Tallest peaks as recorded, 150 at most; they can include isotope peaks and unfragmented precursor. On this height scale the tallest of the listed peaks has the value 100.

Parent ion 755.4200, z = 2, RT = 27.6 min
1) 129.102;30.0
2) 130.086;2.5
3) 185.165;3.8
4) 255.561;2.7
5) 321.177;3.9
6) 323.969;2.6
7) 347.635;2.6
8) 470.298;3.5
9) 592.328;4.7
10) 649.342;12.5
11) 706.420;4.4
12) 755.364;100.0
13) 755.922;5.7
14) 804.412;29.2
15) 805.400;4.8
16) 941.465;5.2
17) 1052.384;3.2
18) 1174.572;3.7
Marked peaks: 321.177 is y3, 592.328 is y6, 804.412 is y8, 941.465 is y9, 649.342 is y12^2, 470.298 is b4, 706.420 is b6, 129.102 is y1-H2O, 130.086 is y1-NH3, 185.165 is a2
First choice: VLKQ[Deamidated]VHPDTGISSK
Assignment confidence: 0.85
Not ruled out: another sequence or form (0.15)
Modified residues: deamidation on Q4
Chemical formula: C66H112N18O22
Calculated monoisotopic mass: 1508.8199 Da
Error: +3.7 ppm
Intensity explained: 44%
Backbone bonds with an ion: 6 of 13
Observed mass: 1508.825 Da
Residues whose order the peaks leave open: V1-L2, K3-Q4, P7-D8, T9-I11, S12-K14

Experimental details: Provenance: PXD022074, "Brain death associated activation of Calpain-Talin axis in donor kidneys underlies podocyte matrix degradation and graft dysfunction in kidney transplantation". Species sampled: Homo sapiens. Sample details: run type: fraction series; material: kidney cortex biopsy, pooled; fraction: gel slice 22. The peptides result from digestion with trypsin. The data come from Q Exactive HF.